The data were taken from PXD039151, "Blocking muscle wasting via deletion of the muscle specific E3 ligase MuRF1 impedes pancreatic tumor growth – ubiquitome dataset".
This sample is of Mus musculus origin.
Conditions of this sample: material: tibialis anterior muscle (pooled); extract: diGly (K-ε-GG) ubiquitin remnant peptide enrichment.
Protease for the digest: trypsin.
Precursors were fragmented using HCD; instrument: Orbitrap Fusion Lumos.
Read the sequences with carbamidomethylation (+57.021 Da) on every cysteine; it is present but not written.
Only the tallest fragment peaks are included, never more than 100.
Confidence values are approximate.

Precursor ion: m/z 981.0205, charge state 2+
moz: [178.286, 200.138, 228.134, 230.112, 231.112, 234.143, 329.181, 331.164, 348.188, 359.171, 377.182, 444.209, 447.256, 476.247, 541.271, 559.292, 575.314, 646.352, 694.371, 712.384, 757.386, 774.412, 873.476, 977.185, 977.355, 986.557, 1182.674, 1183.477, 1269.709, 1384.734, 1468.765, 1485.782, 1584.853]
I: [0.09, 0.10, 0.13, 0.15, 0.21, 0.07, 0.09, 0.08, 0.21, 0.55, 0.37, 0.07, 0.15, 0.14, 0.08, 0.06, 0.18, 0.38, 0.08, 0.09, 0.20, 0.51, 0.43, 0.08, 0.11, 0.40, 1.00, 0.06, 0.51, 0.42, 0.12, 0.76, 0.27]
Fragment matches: 234.143 is y2 +SK; 348.188 is y3 +N; 447.256 is y4 +V; 575.314 is y5 +Q; 646.352 is y6 +A; 774.412 is y7 +Q; 873.476 is y8 +V; 986.557 is y9 +L; 1182.674 is y11 +PV; 1269.709 is y12 +S; 1384.734 is y13 +D; 1485.782 is y14 +T; 1584.853 is y15 +V; 377.182 is b3 +FTQ; 476.247 is b4 +V; 331.164 is y3-NH3; 757.386 is y7-NH3; 1468.765 is y14-NH3; 231.112 is b2-H2O; 359.171 is b3-H2O; 559.292 is b5-H2O; 200.138 is int. QV-CO; 228.134 is int. QV; 230.112 is int. TQ; 329.181 is int. TQV; 444.209 is int. QVTD
Candidates:
- FTQVTDSPVLVQAQVNSK (prob. 99%)
Modifications: none | Chemical formula: C86H141N23O29 | Precursor error: -0.1 ppm | Bonds covered: 13 of 17 | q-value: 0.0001 | Protein match: Nebulin (Neb, A0A571BF58) | Species: Mus musculus | Stretches of unproven order: F1-Q3, P8-V9, S17-K18